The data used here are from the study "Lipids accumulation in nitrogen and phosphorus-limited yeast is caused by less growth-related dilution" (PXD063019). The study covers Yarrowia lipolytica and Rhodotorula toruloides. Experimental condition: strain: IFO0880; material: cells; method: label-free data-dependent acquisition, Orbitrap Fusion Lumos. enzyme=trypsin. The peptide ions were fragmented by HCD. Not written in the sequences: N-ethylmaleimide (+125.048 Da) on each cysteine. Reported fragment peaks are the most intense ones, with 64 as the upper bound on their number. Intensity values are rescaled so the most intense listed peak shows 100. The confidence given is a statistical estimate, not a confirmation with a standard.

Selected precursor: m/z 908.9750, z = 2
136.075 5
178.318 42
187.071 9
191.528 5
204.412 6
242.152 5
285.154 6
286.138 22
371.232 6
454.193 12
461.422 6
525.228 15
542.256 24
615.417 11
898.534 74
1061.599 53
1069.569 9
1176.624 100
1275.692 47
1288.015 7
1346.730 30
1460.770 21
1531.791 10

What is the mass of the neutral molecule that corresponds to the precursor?
That works out to 1815.935 Da: (m/z − 1.00728) × 2.

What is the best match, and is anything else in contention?
DAVANAVDYPADTLLLR, probability 99%

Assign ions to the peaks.
136.075 imm(Y) | 187.071 b2 | 285.154 internal-VAN | 286.138 b3 | 454.193 b5-NH3 | 525.228 b6-NH3 | 542.256 b6 | 615.417 y5 | 898.534 y8 | 1061.599 y9 | 1176.624 y10 | 1275.692 y11 | 1346.730 y12 | 1460.770 y13